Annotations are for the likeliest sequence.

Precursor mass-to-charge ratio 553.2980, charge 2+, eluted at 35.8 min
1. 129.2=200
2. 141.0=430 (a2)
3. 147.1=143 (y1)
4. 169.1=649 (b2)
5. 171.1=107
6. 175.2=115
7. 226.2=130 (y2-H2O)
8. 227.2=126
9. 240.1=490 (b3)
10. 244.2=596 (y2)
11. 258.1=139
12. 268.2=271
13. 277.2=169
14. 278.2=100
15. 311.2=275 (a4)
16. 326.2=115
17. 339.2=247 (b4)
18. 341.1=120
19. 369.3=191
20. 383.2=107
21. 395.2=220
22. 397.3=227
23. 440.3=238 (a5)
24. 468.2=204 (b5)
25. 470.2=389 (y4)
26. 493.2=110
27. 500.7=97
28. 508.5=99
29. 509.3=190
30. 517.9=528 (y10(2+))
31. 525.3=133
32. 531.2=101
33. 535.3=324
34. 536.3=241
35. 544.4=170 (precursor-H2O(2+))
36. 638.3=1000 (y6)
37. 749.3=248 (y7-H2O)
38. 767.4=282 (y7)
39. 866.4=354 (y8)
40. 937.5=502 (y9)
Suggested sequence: APAVEPAPQ(deam)PK
Estimated confidence: 98%
Modified residues: deamidation on Q9; Molecular formula: C50H80N12O16; Monoisotopic mass: 1104.5815 Da; Intensity explained: 66%; Backbone bonds with an ion: 8 of 10; Precursor neutral mass: 1104.581 Da; Order not shown by the fragments: P6-A7, P8-Q9

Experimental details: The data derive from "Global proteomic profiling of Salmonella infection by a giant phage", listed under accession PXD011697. The material is from Salmonella phage SPN3US. Sample conditions: material: cells; medium: M9CA medium with glucose. Digestion enzyme: trypsin. The instrument in this experiment was Orbitrap Fusion Lumos. Fragment masses are of low resolution, good to about 0.5 m/z.